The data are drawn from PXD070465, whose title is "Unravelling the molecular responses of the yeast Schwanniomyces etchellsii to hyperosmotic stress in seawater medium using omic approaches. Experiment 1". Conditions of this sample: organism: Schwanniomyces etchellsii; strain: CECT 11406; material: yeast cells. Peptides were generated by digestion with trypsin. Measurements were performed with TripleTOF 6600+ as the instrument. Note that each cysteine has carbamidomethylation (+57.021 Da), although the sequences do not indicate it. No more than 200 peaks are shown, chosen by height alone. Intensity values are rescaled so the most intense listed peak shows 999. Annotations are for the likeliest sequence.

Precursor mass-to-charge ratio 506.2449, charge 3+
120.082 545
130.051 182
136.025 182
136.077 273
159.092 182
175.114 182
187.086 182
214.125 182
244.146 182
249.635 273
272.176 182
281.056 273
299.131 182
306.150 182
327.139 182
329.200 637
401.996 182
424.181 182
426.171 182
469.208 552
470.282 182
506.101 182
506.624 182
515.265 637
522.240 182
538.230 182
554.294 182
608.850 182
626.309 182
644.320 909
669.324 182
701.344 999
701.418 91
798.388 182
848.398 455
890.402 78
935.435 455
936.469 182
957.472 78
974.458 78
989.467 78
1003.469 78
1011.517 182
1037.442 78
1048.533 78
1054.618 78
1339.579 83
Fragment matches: 701.34 (y_6); 644.32 (y_5); 329.20 (y_3); 515.27 (y_4); 469.21 (b_4); 120.08 (immonium F); 848.40 (y_7); 935.44 (y_8); 136.08 (immonium Y); 159.09 (immonium W); 272.18 (y_2); 306.15 (b_3); 626.31 (y_5-18); 669.32 (b_6); 798.39 (b_7-18); 1048.53 (y_9)
Possible sequences: {"AAYYISFGEWGPR": 0.99}
Chemical formula: C73H97N17O19; Share of listed intensity explained: 58%; Cleavages seen: 9 of 12; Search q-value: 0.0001; Stretches of unproven order: A1-Y3, P12-R13